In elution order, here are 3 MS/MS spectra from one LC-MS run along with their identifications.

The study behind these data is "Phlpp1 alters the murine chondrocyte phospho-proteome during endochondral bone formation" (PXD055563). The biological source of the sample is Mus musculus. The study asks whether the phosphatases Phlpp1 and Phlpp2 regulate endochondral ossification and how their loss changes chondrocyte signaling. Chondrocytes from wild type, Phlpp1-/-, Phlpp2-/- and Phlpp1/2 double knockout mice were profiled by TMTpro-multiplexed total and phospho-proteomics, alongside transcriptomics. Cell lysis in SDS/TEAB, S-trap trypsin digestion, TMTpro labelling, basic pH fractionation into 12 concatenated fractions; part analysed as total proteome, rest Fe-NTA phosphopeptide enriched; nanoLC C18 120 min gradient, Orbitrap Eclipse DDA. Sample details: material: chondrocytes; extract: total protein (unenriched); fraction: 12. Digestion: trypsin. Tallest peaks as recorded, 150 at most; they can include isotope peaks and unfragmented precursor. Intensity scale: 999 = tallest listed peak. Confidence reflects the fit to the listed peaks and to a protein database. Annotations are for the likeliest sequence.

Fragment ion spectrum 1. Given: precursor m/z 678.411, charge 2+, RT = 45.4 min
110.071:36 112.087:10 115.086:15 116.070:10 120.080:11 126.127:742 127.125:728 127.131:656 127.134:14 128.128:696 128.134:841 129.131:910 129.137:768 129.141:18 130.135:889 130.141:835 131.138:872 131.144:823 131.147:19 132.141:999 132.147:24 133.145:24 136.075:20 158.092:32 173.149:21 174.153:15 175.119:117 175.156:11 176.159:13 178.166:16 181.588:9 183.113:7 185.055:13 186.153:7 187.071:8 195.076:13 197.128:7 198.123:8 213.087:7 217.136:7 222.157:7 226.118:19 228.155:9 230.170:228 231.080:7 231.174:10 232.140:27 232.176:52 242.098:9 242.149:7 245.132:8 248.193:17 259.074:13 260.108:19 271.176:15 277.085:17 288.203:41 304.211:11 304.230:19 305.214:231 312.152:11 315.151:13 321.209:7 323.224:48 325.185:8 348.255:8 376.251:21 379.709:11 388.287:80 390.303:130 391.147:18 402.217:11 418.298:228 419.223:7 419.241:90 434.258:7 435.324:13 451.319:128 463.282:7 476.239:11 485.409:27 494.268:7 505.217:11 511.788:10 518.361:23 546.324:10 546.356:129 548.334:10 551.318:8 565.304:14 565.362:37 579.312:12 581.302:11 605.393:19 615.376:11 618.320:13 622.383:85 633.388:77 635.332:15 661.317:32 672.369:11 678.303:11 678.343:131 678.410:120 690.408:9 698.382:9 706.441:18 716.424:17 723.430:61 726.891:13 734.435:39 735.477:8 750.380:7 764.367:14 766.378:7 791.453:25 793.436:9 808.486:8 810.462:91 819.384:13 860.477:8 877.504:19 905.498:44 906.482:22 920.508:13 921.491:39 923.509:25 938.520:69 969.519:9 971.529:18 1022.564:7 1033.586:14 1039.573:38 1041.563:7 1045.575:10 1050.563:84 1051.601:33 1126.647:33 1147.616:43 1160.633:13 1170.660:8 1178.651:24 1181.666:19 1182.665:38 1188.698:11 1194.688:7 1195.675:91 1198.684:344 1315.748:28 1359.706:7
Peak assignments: 451.319 y1, 565.362 y2, 622.383 y3, 723.430 y4, 810.462 y5, 938.520 y6, 418.298 b1, 546.356 b2, 633.388 b3, 734.435 b4, 791.453 b5, 905.498 b6, 548.334 y2-NH3, 793.436 y5-NH3, 920.508 y6-H2O, 921.491 y6-NH3, 615.376 b3-H2O, 716.424 b4-H2O, 390.303 a1, 518.361 a2, 605.393 a3, 706.441 a4, 877.504 a6, 678.410 parent++, 305.214 whole tag, 126.127 tag reporter, 127.125 tag reporter, 127.131 tag reporter, 127.134 tag reporter, 128.128 tag reporter, 128.134 tag reporter, 129.131 tag reporter, 129.137 tag reporter, 129.141 tag reporter, 130.135 tag reporter, 130.141 tag reporter, 131.138 tag reporter, 131.144 tag reporter, 131.147 tag reporter, 132.141 tag reporter, 132.147 tag reporter, 133.145 tag reporter
Best candidate: (+304.21)-LQSTGNK(+304.21)
Conf.: confident, 99%
Backbone bonds with an ion: 6 of 6

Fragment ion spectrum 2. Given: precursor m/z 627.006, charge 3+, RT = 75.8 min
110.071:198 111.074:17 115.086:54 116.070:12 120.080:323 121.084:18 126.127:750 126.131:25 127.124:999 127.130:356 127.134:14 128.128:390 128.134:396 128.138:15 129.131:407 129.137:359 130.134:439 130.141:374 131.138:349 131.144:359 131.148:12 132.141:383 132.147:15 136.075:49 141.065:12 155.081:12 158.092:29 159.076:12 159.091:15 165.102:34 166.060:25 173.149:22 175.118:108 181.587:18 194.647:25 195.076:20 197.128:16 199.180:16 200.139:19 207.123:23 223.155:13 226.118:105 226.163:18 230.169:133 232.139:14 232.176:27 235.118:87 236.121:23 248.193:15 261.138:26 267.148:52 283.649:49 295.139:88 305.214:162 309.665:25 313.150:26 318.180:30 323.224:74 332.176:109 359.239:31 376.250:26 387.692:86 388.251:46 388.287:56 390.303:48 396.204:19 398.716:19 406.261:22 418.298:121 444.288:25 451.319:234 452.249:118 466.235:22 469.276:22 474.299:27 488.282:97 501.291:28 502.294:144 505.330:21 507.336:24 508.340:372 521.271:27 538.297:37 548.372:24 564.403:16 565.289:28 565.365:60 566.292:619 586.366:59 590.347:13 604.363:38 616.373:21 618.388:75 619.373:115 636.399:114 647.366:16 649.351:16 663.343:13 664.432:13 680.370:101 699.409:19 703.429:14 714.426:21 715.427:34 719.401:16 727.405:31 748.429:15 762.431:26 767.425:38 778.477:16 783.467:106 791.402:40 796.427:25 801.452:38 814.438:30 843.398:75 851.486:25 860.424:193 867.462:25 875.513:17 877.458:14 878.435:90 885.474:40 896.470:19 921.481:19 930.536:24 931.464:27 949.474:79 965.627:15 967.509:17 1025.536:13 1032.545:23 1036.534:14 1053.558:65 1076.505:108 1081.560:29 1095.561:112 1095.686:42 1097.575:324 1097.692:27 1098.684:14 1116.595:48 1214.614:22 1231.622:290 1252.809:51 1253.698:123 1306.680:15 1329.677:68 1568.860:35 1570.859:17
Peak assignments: 451.319 y1, 226.163 y1++, 508.340 y2, 636.399 y3, 783.467 y4, 930.536 y5, 501.291 y6++, 452.249 b1, 566.292 b2, 663.343 b3, 791.402 b4, 878.435 b5, 949.474 b6, 618.388 y3-H2O, 619.373 y3-NH3, 502.294 b2-CH4SO, 727.405 b4-CH4SO, 814.438 b5-CH4SO, 860.424 b5-H2O, 885.474 b6-CH4SO, 931.464 b6-H2O, 1032.545 b7-CH4SO, 538.297 a2, 921.481 a6, 295.139 internal PQS-H2O, 313.150 internal PQS, 120.080 immonium F, 305.214 whole tag, 126.127 tag reporter, 126.131 tag reporter, 127.124 tag reporter, 127.130 tag reporter, 127.134 tag reporter, 128.128 tag reporter, 128.134 tag reporter, 128.138 tag reporter, 129.131 tag reporter, 129.137 tag reporter, 130.134 tag reporter, 130.141 tag reporter, 131.138 tag reporter, 131.144 tag reporter, 131.148 tag reporter, 132.141 tag reporter, 132.147 tag reporter, 121.084 immonium F isotope
Best candidate: (+304.21)-M(+15.99)NPQSAFFQGK(+304.21)
Conf.: confident, 99%
Backbone bonds with an ion: 10 of 10
Probably co-isolated: (+304.21)-TVFDEAIR (2+, m/z 627.85): 175.118 y1, 359.239 y3, 488.282 y4, 505.330 b2, 767.425 b4, 896.470 b5, 967.509 b6

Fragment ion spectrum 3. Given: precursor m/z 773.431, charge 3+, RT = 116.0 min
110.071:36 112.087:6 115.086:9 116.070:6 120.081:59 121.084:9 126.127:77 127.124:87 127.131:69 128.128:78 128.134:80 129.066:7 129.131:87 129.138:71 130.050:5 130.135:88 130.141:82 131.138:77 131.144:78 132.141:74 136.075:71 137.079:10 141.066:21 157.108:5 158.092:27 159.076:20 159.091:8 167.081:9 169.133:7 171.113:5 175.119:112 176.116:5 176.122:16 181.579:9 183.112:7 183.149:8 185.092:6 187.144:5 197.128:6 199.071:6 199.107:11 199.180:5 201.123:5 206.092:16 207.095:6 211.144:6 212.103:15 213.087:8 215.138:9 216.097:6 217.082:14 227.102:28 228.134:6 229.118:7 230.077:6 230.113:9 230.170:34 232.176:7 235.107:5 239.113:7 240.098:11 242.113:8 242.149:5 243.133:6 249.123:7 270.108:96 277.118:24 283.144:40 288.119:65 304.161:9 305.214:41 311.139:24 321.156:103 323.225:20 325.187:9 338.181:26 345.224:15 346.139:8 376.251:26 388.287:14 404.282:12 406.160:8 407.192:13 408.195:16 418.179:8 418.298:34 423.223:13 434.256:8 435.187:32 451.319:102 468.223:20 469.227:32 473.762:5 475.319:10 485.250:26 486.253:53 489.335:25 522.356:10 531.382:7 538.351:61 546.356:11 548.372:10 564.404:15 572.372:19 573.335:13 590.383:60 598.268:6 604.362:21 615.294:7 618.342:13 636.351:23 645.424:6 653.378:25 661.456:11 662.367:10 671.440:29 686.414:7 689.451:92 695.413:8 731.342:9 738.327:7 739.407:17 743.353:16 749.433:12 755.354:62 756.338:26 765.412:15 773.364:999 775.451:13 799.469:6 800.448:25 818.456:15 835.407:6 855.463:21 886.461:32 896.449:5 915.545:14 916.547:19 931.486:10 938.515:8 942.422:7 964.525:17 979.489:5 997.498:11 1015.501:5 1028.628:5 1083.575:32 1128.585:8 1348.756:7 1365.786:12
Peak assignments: 175.119 y1, 345.224 y3, 573.335 y5, 886.461 y8, 1015.501 y9, 1128.585 y10, 434.256 b1, 636.351 b3, 749.433 b4, 964.525 b6, 157.108 y1-H2O, 158.092 y1-NH3, 997.498 y9-H2O, 618.342 b3-H2O, 818.456 b5-H2O, 112.087 immonium R-NH3, 305.214 whole tag, 126.127 tag reporter, 127.124 tag reporter, 127.131 tag reporter, 128.128 tag reporter, 128.134 tag reporter, 129.131 tag reporter, 129.138 tag reporter, 130.135 tag reporter, 130.141 tag reporter, 131.138 tag reporter, 131.144 tag reporter, 132.141 tag reporter, 176.122 y1 isotope
Best candidate: (+304.21)-ETTISQLLIEPTDLDIGR
Conf.: fairly confident, 90%
Backbone bonds with an ion: 10 of 17